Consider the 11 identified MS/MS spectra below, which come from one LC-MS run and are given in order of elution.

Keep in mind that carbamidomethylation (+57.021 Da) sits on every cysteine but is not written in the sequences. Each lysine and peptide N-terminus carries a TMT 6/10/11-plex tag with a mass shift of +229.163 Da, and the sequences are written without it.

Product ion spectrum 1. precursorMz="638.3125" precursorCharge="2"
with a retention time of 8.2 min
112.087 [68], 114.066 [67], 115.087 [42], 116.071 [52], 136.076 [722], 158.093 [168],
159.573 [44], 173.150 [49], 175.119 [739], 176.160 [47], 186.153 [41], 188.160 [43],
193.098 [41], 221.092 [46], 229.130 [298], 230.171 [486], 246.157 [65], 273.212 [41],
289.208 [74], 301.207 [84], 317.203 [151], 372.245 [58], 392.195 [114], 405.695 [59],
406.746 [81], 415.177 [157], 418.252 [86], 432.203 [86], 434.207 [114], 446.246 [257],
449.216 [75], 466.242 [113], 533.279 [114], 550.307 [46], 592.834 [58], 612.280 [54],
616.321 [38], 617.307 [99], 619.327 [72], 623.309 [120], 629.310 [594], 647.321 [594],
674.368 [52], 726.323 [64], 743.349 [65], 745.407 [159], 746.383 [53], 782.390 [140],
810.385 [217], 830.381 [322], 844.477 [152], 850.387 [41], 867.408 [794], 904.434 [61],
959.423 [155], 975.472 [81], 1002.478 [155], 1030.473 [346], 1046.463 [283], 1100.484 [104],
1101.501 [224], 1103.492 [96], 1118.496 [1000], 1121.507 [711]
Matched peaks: y(1) = 175.12, y(2) = 246.16, y(4) = 466.24, y(5) = 629.31, y(6) = 743.35, y(7) = 830.38, y(8) = 959.42, b(1) = 317.20, b(2) = 446.25, b(3) = 533.28, b(4) = 647.32, b(5) = 810.39, b(6) = 867.41, b(7) = 1030.47, b(8) = 1101.50, y(1)-NH3 = 158.09, y(2)-NH3 = 229.13, y(3)-NH3 = 392.20, y(4)-NH3 = 449.22, y(5)-NH3 = 612.28, y(6)-NH3 = 726.32, b(6)-NH3 = 850.39, a(1) = 289.21, a(2) = 418.25, a(4) = 619.33, a(5) = 782.39, a(7) = 1002.48, int. YG-CO = 193.10, int. YG = 221.09, imm. R-NH3 = 112.09, imm. Y = 136.08, tag ion = 230.17
First choice: SESNYGYAR [99%]

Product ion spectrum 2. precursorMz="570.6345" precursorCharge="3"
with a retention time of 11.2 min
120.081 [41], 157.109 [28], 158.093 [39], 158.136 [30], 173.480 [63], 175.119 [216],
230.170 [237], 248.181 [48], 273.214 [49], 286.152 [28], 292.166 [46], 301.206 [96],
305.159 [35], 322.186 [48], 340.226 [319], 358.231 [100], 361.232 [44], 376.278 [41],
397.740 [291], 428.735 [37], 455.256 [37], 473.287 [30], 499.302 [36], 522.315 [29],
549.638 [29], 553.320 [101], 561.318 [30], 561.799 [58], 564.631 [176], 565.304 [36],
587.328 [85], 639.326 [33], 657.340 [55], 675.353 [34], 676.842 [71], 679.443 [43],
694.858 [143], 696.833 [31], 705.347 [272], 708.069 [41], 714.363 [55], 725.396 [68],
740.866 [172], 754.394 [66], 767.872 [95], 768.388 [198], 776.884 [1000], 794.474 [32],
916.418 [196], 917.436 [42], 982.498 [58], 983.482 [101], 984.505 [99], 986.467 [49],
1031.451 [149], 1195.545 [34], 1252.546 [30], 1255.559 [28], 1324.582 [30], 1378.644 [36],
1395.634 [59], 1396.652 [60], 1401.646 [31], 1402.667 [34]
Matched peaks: y(1) = 175.12, y(2) = 322.19, y(3) = 679.44, y(3) 2+ = 340.23, y(4) = 794.47, y(4) 2+ = 397.74, y(5) 2+ = 455.26, y(10) 2+ = 676.84, y(11) 2+ = 705.35, b(1) = 301.21, b(2) = 358.23, b(5) = 657.34, b(6) = 714.36, b(8) = 916.42, b(9) = 1031.45, b(10) 2+ = 694.86, b(11) 2+ = 768.39, y(1)-H2O = 157.11, y(1)-NH3 = 158.09, y(2)-NH3 = 305.16, y(8)-H2O 2+ = 561.80, y(11)-NH3 2+ = 696.83, b(5)-H2O = 639.33, a(1) = 273.21, precursor-H2O 3+ = 564.63, int. SDDK = 675.35, imm. F = 120.08, tag ion = 230.17
First choice: AGPDSGSDDKFR [99%]

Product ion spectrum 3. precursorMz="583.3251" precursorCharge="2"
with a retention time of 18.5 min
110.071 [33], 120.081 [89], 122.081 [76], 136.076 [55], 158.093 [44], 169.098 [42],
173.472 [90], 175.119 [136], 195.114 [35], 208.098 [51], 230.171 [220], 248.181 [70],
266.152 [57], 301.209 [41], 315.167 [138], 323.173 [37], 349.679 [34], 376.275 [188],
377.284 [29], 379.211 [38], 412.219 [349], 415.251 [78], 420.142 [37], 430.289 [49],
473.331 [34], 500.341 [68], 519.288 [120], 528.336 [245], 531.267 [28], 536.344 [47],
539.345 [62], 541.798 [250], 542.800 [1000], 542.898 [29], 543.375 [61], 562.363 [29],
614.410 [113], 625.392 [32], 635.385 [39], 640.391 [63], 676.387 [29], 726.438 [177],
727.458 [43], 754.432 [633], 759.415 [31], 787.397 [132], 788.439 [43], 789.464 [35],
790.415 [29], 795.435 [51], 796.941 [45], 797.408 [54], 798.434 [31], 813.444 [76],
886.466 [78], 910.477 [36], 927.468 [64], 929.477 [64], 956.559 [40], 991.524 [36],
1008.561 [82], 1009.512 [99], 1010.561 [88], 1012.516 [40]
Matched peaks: y(4) = 315.17, y(5) = 412.22, b(1) = 301.21, b(2) = 415.25, b(3) = 528.34, b(4) = 625.39, b(5) = 754.43, a(3) = 500.34, a(5) = 726.44, int. PPA = 266.15, int. PPAG = 323.17, tag ion = 230.17
First choice: ANLPEPPAGA [99%]

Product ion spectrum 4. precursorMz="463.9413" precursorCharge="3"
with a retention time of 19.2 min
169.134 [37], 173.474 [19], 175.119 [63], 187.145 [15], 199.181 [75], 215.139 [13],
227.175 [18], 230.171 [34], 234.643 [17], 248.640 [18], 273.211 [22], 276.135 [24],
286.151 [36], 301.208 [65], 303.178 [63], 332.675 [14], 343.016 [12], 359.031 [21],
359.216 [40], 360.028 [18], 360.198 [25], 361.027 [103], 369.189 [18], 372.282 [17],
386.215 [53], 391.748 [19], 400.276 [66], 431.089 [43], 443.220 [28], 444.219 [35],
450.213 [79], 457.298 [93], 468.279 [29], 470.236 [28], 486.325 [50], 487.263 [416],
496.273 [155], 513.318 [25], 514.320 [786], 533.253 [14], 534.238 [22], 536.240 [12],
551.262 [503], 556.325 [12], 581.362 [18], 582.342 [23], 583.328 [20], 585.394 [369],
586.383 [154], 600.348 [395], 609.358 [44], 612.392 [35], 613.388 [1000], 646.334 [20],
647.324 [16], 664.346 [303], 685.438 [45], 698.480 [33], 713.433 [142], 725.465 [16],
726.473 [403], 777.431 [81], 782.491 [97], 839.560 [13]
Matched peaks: y(1) = 175.12, y(2) = 303.18, y(3) = 450.21, y(4) = 551.26, y(4) 2+ = 276.14, y(5) = 664.35, y(5) 2+ = 332.68, y(6) = 777.43, b(1) = 301.21, b(2) = 400.28, b(3) = 457.30, b(4) = 514.32, b(5) = 613.39, b(6) = 726.47, b(7) = 839.56, y(2)-NH3 = 286.15, y(3)-CH4SO = 386.22, y(4)-H2O = 533.25, y(4)-NH3 = 534.24, y(5)-CH4SO = 600.35, y(5)-H2O = 646.33, y(5)-NH3 = 647.32, y(6)-CH4SO = 713.43, y(9)-NH3 2+ = 487.26, a(1) = 273.21, a(2) = 372.28, a(4) = 486.33, a(5) = 585.39, a(6) = 698.48, int. IT-CO = 187.15, int. LI-CO = 199.18, int. IT = 215.14, int. LI = 227.18, tag ion = 230.17
First choice: AVGGVLITM(ox)QR [99%]

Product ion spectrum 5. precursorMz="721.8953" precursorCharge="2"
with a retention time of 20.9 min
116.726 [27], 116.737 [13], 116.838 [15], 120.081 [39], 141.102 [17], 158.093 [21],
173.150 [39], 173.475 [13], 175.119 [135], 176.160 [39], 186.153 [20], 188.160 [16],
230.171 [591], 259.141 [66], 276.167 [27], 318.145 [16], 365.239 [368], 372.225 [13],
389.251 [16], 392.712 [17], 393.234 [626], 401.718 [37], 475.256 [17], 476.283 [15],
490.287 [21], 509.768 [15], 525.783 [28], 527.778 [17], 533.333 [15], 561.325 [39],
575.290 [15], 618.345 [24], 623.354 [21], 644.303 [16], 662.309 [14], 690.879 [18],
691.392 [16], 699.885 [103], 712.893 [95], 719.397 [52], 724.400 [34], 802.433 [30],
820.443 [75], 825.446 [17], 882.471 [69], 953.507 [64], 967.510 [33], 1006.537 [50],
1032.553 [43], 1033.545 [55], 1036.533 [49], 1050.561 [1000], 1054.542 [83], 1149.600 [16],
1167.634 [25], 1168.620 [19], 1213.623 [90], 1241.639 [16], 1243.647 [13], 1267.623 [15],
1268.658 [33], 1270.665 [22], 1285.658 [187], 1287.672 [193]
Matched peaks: y(1) = 175.12, y(2) = 276.17, y(3) = 389.25, y(4) = 476.28, y(5) = 623.35, y(6) = 724.40, y(7) = 825.45, y(8) = 882.47, y(9) = 953.51, y(10) = 1050.56, y(10) 2+ = 525.78, b(1) = 393.23, b(2) = 490.29, b(3) = 561.33, b(4) = 618.35, b(5) = 719.40, b(6) = 820.44, b(7) = 967.51, b(8) = 1054.54, b(9) = 1167.63, y(1)-NH3 = 158.09, y(2)-NH3 = 259.14, y(3)-NH3 = 372.23, y(10)-H2O = 1032.55, b(6)-H2O = 802.43, b(8)-H2O = 1036.53, a(1) = 365.24, a(3) = 533.33, precursor-H2O 2+ = 712.89, imm. F = 120.08, tag ion = 230.17
First choice: YPAGTTFSITR [99%]

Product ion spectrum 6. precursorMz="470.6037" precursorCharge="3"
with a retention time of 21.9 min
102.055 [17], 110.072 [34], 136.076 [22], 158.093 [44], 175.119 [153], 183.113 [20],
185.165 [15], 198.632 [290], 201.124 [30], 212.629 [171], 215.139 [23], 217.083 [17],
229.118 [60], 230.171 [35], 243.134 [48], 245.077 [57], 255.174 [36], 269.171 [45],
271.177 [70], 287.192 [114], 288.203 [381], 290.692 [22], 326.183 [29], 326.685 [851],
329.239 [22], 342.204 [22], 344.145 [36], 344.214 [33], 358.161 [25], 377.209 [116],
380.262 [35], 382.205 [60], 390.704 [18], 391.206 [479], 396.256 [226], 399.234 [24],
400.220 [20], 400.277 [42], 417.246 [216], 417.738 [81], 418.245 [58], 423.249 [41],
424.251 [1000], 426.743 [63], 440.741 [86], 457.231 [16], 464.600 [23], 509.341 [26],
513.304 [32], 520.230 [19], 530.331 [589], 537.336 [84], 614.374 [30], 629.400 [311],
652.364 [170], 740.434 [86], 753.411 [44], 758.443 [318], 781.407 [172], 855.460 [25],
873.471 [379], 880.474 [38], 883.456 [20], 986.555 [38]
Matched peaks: y(1) = 175.12, y(2) = 288.20, y(3) = 417.25, y(4) = 530.33, y(5) = 629.40, y(6) = 758.44, y(7) = 873.47, y(8) = 986.56, b(1) = 287.19, b(2) = 424.25, b(2) 2+ = 212.63, b(3) = 537.34, b(3) 2+ = 269.17, b(4) = 652.36, b(4) 2+ = 326.69, b(5) = 781.41, b(5) 2+ = 391.21, b(6) = 880.47, b(6) 2+ = 440.74, y(1)-NH3 = 158.09, y(2)-NH3 = 271.18, y(3)-H2O = 399.23, y(3)-NH3 = 400.22, y(4)-NH3 = 513.30, y(6)-H2O = 740.43, y(7)-H2O = 855.46, b(5)-H2O 2+ = 382.21, a(2) = 396.26, a(3) = 509.34, a(5) = 753.41, precursor-H2O 3+ = 464.60, int. LD-CO = 201.12, int. LE-CO = 215.14, int. DE-CO = 217.08, int. LD = 229.12, int. LE = 243.13, int. DE = 245.08, int. EVL = 342.20, int. DEV = 344.15, int. LDE = 358.16, int. LDEV = 457.23, imm. E = 102.06, imm. H = 110.07, tag ion = 230.17
First choice: GHLDEVLELR [99%]

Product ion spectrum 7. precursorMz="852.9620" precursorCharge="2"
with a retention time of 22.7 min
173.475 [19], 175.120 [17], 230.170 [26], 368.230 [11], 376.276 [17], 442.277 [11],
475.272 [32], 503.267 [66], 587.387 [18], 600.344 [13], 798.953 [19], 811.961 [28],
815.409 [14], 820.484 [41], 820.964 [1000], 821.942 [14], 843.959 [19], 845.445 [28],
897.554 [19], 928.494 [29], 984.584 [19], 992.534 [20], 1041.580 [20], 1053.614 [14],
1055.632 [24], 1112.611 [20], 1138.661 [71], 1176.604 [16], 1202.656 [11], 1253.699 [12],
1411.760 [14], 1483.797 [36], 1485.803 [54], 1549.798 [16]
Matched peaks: y(1) = 175.12, y(4) = 442.28, y(6) = 600.34, y(9) = 897.55, y(10) = 984.58, y(11) = 1055.63, y(12) = 1202.66, b(3) = 503.27, b(10) = 1176.60, y(3)-NH3 = 368.23, y(12)-CH4SO = 1138.66, b(7)-CH4SO = 815.41, b(8)-CH4SO = 928.49, b(9)-CH4SO = 1041.58, b(10)-CH4SO = 1112.61, a(3) = 475.27, precursor-CH4SO 2+ = 820.96, precursor-H2O 2+ = 843.96, tag ion = 230.17
First choice: GTDM(ox)ASALIASGPLR [90%]

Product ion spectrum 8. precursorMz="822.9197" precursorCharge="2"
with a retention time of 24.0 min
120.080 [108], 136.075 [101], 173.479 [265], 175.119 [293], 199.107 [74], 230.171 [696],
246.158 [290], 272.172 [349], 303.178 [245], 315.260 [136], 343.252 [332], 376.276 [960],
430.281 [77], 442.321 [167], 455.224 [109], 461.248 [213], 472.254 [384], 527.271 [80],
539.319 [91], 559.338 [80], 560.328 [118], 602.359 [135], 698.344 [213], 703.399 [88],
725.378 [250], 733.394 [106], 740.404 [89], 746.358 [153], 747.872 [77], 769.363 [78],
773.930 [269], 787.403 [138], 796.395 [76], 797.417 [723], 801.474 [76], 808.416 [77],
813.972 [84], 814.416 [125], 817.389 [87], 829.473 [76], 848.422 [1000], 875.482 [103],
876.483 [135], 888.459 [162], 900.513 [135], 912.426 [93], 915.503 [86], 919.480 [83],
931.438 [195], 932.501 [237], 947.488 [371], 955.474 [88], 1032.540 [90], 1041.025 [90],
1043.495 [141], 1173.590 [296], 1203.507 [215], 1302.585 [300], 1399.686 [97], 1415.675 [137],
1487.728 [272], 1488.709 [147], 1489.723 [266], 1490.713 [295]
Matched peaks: y(1) = 175.12, y(2) = 246.16, y(4) = 472.25, y(6) = 698.34, y(7) = 797.42, y(8) = 912.43, y(9) = 1043.50, y(10) = 1203.51, y(11) = 1302.59, b(1) = 343.25, b(2) = 442.32, b(3) = 602.36, b(4) = 733.39, b(5) = 848.42, b(6) = 947.49, b(8) = 1173.59, b(10) = 1399.69, y(4)-NH3 = 455.22, a(1) = 315.26, precursor-NH3 2+ = 814.42, tag ion = 230.17
First choice: LVCMDVPEPEAR [99%]

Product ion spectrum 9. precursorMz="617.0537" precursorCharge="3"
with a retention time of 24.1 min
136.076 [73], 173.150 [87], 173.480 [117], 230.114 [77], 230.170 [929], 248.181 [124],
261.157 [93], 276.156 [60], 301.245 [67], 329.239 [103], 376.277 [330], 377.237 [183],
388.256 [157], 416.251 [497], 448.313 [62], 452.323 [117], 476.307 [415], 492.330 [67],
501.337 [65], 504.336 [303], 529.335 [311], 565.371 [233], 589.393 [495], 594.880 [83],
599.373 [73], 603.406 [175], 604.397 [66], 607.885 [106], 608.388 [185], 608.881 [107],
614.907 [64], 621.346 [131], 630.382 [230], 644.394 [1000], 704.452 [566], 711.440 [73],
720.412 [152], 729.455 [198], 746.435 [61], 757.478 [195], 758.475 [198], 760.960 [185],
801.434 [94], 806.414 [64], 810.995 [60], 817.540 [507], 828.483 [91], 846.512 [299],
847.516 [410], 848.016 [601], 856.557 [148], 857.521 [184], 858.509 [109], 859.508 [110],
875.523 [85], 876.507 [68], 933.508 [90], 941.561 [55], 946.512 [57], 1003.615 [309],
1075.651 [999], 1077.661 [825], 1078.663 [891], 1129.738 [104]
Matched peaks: y(1) = 376.28, y(4) 2+ = 452.32, y(6) = 1129.74, y(6) 2+ = 565.37, y(7) 2+ = 614.91, y(9) 2+ = 760.96, b(1) = 329.24, b(3) = 621.35, b(4) = 720.41, b(6) = 946.51, a(1) = 301.25, imm. Y = 136.08, tag ion = 230.17
First choice: VYEVPELGKK [90%]

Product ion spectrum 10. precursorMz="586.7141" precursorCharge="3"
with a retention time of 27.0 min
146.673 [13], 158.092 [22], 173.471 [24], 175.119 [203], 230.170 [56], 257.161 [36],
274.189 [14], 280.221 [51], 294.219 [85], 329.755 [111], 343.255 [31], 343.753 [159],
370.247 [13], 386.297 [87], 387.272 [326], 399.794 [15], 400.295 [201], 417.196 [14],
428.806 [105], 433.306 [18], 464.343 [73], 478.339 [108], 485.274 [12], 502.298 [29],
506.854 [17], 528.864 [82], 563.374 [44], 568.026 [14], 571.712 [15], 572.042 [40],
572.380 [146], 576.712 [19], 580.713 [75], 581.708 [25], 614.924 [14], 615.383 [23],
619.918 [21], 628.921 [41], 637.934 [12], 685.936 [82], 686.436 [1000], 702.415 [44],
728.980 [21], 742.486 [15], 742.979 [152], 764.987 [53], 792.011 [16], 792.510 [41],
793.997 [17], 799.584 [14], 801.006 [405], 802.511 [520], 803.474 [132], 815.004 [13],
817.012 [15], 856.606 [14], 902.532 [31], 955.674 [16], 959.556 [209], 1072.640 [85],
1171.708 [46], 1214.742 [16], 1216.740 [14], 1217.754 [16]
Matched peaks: y(1) = 175.12, y(2) = 274.19, y(3) = 387.27, y(4) = 502.30, y(5) = 615.38, y(6) = 702.42, y(8) = 902.53, y(9) = 959.56, y(10) = 1072.64, y(11) = 1171.71, b(1) 2+ = 294.22, b(2) 2+ = 343.75, b(3) = 799.58, b(3) 2+ = 400.30, b(4) = 856.61, b(4) 2+ = 428.81, b(5) = 955.67, b(5) 2+ = 478.34, b(6) 2+ = 528.86, b(7) 2+ = 572.38, b(8) 2+ = 628.92, b(9) 2+ = 686.44, b(10) 2+ = 742.98, b(11) 2+ = 792.51, y(1)-NH3 = 158.09, y(2)-NH3 = 257.16, y(3)-NH3 = 370.25, y(4)-NH3 = 485.27, b(7)-H2O 2+ = 563.37, b(8)-H2O 2+ = 619.92, precursor-H2O 3+ = 580.71, int. TSLD = 417.20, tag ion = 230.17
First choice: KVIGVTSLDIVR [99%]

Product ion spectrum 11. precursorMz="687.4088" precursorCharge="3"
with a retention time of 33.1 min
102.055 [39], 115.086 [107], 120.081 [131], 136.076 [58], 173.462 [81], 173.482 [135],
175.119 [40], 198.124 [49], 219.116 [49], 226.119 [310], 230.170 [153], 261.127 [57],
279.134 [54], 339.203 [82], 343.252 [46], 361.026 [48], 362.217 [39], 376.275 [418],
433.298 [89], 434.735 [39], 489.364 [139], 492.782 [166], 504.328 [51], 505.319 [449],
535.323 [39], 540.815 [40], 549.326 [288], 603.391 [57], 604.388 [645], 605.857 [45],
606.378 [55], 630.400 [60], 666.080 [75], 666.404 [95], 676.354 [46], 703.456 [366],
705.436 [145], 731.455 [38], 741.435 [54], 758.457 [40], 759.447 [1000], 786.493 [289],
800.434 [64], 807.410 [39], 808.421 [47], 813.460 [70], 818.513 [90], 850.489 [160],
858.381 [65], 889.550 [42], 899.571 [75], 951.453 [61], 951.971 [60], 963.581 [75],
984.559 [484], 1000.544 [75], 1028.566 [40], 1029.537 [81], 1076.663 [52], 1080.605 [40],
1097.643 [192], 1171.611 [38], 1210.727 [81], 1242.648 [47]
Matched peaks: y(1) = 376.28, y(2) = 505.32, y(3) = 604.39, y(4) = 703.46, y(5) = 850.49, y(6) = 963.58, y(7) = 1076.66, b(1) = 343.25, b(4) = 630.40, b(5) = 759.45, b(7) = 984.56, b(8) = 1097.64, b(9) = 1210.73, y(5)-CH4SO = 786.49, b(5)-H2O = 741.44, a(5) = 731.46, precursor-CH4SO 3+ = 666.08, int. PQ-CO = 198.12, int. PQ = 226.12, int. LM(ox) = 261.13, int. PQL = 339.20, imm. E = 102.06, tag ion = 230.17
First choice: LVSTEPQLLM(ox)VVEK [99%]

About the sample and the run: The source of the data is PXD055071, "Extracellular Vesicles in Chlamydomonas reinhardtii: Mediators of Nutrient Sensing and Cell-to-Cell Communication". The analysed material came from Chlamydomonas reinhardtii. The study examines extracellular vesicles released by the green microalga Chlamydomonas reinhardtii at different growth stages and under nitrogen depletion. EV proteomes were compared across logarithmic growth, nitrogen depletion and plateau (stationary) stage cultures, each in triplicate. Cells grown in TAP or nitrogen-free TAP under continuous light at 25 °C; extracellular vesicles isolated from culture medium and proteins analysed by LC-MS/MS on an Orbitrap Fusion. Sample conditions: material: extracellular vesicles from culture medium. The peptides come from proteins digested with trypsin. Fragment spectra were generated by HCD and measured on Orbitrap Fusion.